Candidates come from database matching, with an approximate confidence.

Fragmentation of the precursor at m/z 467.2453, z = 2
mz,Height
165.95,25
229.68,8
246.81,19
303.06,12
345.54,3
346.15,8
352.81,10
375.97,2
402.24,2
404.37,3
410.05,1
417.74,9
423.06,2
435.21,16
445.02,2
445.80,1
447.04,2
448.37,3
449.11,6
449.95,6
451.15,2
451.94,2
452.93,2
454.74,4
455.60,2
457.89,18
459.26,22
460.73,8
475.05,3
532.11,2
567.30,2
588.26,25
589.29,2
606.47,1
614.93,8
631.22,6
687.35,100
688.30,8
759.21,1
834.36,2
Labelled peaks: 303.06 y3, 346.15 b3, 417.74 y8(2+), 459.26 y5, 475.05 b4, 588.26 y6, 589.29 y6+i, 631.22 b6, 687.35 y7, 688.30 b7, 834.36 y8
Call: VM(ox)VEGVGAR
Confidence: near certain
Not ruled out: none
Formula: C38H68N12O13S
Cleavages seen: 6 of 8
Protein: E3 ubiquitin-protein ligase MIB1 (MIB1, Q86YT6)
Residues: 9-17
Protein's organism: Homo sapiens
Precursor neutral mass: 932.476 Da
Residues the ladder does not order: G5-V6, A8-R9

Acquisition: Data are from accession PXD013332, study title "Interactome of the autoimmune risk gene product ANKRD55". The biological source of the sample is Homo sapiens. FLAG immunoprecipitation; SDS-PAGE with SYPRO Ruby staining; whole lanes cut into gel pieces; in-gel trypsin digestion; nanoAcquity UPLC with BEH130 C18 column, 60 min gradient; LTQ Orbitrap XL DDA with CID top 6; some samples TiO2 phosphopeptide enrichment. Experimental condition: strain: HEK293; material: cells; genotype: overexpression of FLAG-ANKRD55 isoform 001; extract: total protein extract, FLAG immunoprecipitate; method: nanoLC-MS/MS, LTQ Orbitrap XL, DDA CID. Digested with trypsin. How were the ions fragmented? By CID. Fragment tolerance: 0.5 m/z.